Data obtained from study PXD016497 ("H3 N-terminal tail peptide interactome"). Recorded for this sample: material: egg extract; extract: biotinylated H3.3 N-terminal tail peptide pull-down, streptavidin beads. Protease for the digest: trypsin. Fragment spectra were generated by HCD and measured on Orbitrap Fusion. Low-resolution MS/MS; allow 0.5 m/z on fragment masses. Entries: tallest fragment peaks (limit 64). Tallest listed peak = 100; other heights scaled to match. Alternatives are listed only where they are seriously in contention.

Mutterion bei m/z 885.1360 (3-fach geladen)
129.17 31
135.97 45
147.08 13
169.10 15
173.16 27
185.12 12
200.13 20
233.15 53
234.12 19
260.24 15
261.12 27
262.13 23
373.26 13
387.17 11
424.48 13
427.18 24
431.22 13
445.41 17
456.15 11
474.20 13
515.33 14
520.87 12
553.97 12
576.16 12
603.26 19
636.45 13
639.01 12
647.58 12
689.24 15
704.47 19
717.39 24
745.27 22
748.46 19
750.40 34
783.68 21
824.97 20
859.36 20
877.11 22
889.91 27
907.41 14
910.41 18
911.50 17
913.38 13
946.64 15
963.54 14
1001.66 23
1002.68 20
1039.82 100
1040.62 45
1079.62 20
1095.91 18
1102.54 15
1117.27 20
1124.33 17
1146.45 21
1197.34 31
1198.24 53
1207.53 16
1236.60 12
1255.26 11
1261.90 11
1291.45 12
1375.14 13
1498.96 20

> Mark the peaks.
y1 at 147.08, y2 at 260.24, y3 at 373.26, y5 at 603.26, y6 at 704.47, y9 at 1001.66, y13 at 1498.96, y13^2 at 750.40, y16^2 at 946.64, y18^2 at 1039.82, y21^2 at 1197.34, b2 at 261.12, y1-H2O at 129.17, y22-H2O^2 at 1261.90, a2 at 233.15, immonium Y at 135.97

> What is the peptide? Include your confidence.
1. IFTTIGEDYDERVLPSITTEILK: near certain, 99%

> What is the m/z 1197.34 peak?
Identity of m/z 1197.34: y21^2 - the last 21 residues (TTIGEDYDERVLPSITTEILK), charge 2+.